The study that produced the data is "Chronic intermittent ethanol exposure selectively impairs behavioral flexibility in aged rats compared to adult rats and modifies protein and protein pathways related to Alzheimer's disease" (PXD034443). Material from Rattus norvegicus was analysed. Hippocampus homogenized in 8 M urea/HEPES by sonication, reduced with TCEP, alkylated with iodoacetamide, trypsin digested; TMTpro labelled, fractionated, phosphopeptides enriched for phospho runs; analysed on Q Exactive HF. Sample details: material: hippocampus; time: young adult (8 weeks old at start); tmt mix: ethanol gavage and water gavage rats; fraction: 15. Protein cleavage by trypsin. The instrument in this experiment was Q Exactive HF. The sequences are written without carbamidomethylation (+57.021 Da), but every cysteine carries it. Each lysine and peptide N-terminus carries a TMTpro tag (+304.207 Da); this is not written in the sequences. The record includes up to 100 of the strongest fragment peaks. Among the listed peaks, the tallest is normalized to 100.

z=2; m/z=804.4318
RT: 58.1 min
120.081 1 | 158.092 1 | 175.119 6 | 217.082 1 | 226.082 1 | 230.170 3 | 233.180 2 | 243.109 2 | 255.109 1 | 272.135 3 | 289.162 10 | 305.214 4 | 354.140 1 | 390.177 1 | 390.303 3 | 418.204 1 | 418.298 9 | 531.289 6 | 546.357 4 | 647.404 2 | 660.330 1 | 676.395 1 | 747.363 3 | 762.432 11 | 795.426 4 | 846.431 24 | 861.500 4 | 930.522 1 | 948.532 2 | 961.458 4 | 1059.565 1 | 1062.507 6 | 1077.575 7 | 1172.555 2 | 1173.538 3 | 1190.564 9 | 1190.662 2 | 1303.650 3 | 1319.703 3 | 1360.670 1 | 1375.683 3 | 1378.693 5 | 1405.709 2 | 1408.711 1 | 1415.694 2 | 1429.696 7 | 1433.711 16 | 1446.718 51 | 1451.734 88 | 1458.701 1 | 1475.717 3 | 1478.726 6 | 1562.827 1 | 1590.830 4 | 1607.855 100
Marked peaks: 175.119 = y1+ +R; 289.162 = y2+ +N; 418.204 = y3+ +E; 531.289 = y4+ +L; 660.330 = y5+ +E; 747.363 = y6+ +S; 846.431 = y7+ +V; 961.458 = y8+ +D; 1062.507 = y9+ +T; 1190.564 = y10+ +Q; 418.298 = b1+ +L; 546.357 = b2+ +Q; 647.404 = b3+ +T; 762.432 = b4+ +D; 861.500 = b5+ +V; 948.532 = b6+ +S; 1077.575 = b7+ +E; 1190.662 = b8+ +L; 1319.703 = b9+ +E; 158.092 = y1-NH3+; 272.135 = y2-NH3+; 1172.555 = y10-H2O+; 1173.538 = y10-NH3+; 930.522 = b6-H2O+; 1059.565 = b7-H2O+; 390.303 = a1+; 795.426 = p-H2O++; 1607.855 = p+; 305.214 = whole tag
Possible sequences:
* LQTDVSELENR (very strong)
PTMs: only the fixed ones; Molecular formula: C61[13C]7H115N17[15N]2O25; Monoisotopic mass: 1606.8487 Da; Precursor error: +0.2 ppm; Intensity explained: 53%; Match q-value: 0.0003; Observed mass: 1606.849 Da; Order not shown by the fragments: none